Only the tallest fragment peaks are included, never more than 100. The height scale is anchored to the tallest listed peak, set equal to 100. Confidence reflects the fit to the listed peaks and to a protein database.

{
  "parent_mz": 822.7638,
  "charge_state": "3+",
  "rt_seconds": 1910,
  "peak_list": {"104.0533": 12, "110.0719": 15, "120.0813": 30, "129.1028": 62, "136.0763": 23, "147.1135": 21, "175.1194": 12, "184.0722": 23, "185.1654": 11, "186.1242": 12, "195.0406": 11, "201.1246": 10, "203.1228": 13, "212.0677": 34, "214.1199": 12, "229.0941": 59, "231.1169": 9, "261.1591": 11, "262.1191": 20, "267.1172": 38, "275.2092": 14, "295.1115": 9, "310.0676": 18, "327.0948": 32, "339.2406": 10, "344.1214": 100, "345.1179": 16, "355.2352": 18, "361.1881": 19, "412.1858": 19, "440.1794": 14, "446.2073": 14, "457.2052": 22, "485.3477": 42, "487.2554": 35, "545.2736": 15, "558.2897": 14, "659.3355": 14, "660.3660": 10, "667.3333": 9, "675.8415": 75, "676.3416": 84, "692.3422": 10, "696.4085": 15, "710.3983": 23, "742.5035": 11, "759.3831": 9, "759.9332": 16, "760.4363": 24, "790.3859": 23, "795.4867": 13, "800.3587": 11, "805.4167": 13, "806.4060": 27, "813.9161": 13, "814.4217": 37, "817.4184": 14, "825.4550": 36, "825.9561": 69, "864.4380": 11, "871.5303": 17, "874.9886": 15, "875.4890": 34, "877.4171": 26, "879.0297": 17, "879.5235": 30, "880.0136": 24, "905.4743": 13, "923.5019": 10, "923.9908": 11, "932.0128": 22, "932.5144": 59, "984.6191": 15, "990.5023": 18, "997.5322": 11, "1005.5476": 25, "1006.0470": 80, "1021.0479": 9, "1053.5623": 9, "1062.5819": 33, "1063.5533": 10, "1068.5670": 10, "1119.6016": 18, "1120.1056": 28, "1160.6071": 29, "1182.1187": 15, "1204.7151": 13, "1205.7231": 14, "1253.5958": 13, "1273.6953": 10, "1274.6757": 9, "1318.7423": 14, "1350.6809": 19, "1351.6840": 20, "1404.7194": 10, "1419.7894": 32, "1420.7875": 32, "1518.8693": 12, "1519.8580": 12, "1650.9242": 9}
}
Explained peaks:
104.05	Imm-M
120.08	Imm-F
129.10	y1-H2O
136.08	Imm-Y
147.11	y1
212.07	b2-NH3
229.09	b2
275.21	y2
327.09	b3-NH3
339.24	int(PLK)
344.12	b3
361.19	int(FNV)
440.18	b4-NH3
446.21	int(MVTN)
457.21	b4
485.35	y4
710.40	y12++
759.93	y13++
760.44	y13++ M+1
800.36	b7-NH3
825.46	y14++
825.96	y14++ M+1
871.53	y7
874.99	y15++
923.50	y16-NH3++
932.01	y16++
984.62	y8
1005.55	y17++
1119.60	y19++
1120.11	y19++ M+1
1318.74	y11
1419.79	y12
1420.79	y12 M+1
1518.87	y13
Likeliest peptide: NNDLFNVMVTNGYIEKEPLKK (99%)
Modifications: none
Share of listed intensity explained: 42%
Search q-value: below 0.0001
From protein: MoaA/nifB/pqqE family (MMP0544, Q6LZS9)
Order not fixed by the main ion series: N11-Y13, E15-E17, P18-L19

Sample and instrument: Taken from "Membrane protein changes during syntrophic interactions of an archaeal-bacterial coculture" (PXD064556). Species listed for the study: Nitratidesulfovibrio vulgaris str. Hildenborough and Methanococcus maripaludis S2. Conditions of this sample: material: whole cells; medium: CCMA medium, anaerobic, 37 °C; time: stationary phase. The protein sample was treated with trypsin for digestion. Fragmentation: HCD; instrument: Orbitrap Exploris 480.